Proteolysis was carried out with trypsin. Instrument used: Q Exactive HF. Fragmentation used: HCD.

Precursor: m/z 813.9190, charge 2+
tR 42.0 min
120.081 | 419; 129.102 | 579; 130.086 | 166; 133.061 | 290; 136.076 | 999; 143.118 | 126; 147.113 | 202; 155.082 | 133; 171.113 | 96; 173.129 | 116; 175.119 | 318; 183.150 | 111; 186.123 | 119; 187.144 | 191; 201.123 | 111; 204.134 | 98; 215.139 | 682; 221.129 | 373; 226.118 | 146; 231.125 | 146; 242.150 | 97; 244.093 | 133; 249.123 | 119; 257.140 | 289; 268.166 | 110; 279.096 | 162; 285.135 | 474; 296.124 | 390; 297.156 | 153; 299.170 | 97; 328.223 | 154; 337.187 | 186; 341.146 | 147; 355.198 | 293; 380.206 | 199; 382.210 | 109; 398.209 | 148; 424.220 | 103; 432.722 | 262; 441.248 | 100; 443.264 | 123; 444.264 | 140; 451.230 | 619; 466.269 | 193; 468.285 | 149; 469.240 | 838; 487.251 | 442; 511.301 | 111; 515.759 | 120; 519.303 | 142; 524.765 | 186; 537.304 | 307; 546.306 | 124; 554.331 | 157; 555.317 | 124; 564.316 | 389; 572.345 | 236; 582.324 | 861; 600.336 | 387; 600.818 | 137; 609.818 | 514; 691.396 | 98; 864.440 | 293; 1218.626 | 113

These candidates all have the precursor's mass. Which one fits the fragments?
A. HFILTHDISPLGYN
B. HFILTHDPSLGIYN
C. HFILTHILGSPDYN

The peptide is HFILTHDPSLGIYN (B). b and y ions matched to peaks: 6 for A, 9 for B and 4 for C.

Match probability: 99%
What each peak is: 120.081 = imm F, 133.061 = y1, 136.076 = imm Y, 257.140 = a2, 279.096 = y2-NH3, 285.135 = b2, 296.124 = y2, 328.223 = internal ILT, 355.198 = internal PSLG, 380.206 = b3-H2O, 432.722 = b7++, 468.285 = internal PSLGI, 511.301 = b4, 515.759 = b9-H2O++, 524.765 = b9++, 600.818 = b11-H2O++, 609.818 = b11++, 864.440 = b7, 1218.626 = b11